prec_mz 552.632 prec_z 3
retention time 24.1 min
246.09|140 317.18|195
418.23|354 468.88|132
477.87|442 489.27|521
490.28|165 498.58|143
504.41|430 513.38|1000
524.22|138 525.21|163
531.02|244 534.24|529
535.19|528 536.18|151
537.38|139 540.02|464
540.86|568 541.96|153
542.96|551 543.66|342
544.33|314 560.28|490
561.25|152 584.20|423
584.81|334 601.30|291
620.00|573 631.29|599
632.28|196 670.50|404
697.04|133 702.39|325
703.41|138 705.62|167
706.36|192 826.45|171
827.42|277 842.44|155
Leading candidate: QLKGEAGAAQAAAATAAR
Posterior probability: 90%
Share of listed intensity explained: 53%; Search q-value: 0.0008; From protein: Enhancer of mRNA-decapping protein 4 C-terminal domain-containing protein (CHLRE_12g553100v5, A0A2K3D603); Position in protein: 1192-1209; Protein's organism: Chlamydomonas reinhardtii; Residues the ladder does not order: Q1-A9, A17-R18
Peak identities: 246.09 -> y2, 317.18 -> y3, 418.23 -> y4, 468.88 -> b10-18^2+, 477.87 -> b10^2+, 489.27 -> y5, 490.28 -> y5 isotope, 513.38 -> b11^2+, 560.28 -> y6, 561.25 -> y6 isotope, 584.20 -> b13^2+, 620.00 -> b14^2+, 631.29 -> y7, 632.28 -> y7 isotope, 670.50 -> b15^2+, 697.04 -> b16-18^2+, 702.39 -> y8, 703.41 -> y8 isotope, 706.36 -> b16^2+, 826.45 -> b9

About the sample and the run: Sample source (organism): Chlamydomonas reinhardtii. Proteins were digested with trypsin. Note that fragmentation was by CID. Fragments were measured at unit resolution, so match them within 0.5 m/z.